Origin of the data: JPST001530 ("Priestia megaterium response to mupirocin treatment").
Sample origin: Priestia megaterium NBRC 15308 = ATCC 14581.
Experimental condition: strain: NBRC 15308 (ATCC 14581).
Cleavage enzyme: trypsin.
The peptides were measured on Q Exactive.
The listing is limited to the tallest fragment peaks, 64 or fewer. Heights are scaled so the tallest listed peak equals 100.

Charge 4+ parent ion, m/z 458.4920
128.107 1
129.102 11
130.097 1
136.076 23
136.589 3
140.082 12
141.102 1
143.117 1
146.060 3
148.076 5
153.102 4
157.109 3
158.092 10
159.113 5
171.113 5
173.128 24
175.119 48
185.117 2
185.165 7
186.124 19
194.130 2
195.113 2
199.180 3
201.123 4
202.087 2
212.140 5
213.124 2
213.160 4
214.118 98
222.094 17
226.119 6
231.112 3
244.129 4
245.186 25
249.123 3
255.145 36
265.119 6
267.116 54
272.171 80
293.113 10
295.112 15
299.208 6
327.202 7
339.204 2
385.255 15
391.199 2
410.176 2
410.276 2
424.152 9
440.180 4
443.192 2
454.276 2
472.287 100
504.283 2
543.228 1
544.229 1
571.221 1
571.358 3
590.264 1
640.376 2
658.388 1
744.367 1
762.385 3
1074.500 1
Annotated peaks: y4+ at 472.287, y2+ at 272.171, a2+ at 267.116, y1+ at 175.119, y2-NH3+ at 255.145, int SL-CO at 173.128, Y immonium at 136.076, b2+ at 295.112, y3+ at 385.255, y1-NH3+ at 158.092, int YE at 293.113, b3+ at 424.152, int LV-CO at 185.165, int YE-CO at 265.119, int LV at 213.160, int DK at 244.129, int YEF at 440.180, int SL at 201.123, y2++ at 136.589, y5+ at 571.358, y1-H2O+ at 157.109, y6-H2O+ at 640.376, int FDK at 391.199, int FDKL at 504.283, y4-H2O+ at 454.276, b8+ at 1074.500, b4+ at 571.221, a4+ at 543.228, y6+ at 658.388
Leading candidate: MYEFFDKLVSVSLPR (confident, 99%)
Monoisotopic mass: 1829.9386 Da
Mass error: +0.2 ppm
Bonds covered: 10 of 14
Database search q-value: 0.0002
Protein: Large ribosomal subunit protein uL5 (rplE, A0A0B6ANK8)
Location: 96-110
Taxon: Priestia megaterium
Neutral mass: 1829.939 Da